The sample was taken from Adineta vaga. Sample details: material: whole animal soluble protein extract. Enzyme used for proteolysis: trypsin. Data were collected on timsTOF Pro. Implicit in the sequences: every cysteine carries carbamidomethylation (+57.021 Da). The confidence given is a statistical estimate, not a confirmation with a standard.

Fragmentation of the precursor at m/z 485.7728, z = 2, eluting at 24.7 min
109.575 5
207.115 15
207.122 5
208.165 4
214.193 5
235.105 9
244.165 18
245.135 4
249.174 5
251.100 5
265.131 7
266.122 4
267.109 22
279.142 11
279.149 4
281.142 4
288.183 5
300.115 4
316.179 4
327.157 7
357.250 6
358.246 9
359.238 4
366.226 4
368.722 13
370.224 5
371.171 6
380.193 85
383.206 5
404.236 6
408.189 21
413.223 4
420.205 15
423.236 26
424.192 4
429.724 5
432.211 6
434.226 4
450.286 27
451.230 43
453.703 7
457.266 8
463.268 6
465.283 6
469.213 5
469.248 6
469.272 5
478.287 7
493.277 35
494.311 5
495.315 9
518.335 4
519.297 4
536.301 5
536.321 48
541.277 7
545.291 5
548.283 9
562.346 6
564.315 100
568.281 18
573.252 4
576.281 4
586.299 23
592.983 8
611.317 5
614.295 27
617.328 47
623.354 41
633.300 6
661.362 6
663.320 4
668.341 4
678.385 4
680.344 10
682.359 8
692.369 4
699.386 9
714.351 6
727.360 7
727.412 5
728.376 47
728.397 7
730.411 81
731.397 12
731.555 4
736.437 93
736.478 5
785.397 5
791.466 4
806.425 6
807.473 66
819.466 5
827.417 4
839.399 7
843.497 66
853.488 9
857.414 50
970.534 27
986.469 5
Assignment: YALEHLPK
How sure: confident
Elemental formula: C46H71N11O12
Calculated monoisotopic mass: 969.5284 Da
Precursor mass error: +2.8 ppm
Bond coverage: 6 of 7
Neutral mass: 969.531 Da
Peak annotations: 244.165 y2 +PK | 357.250 y3 +L | 494.311 y4 +H | 623.354 y5 +E | 736.437 y6 +L | 368.722 y6(2+) | 807.473 y7 +A | 404.236 y7(2+) | 235.105 b2 +YA | 614.295 b5 +LEH | 806.425 b7-H2O | 207.115 a2 | 586.299 a5 | 970.534 precursor | 380.193 internal LEH | 451.230 internal ALEH | 493.277 internal LEHL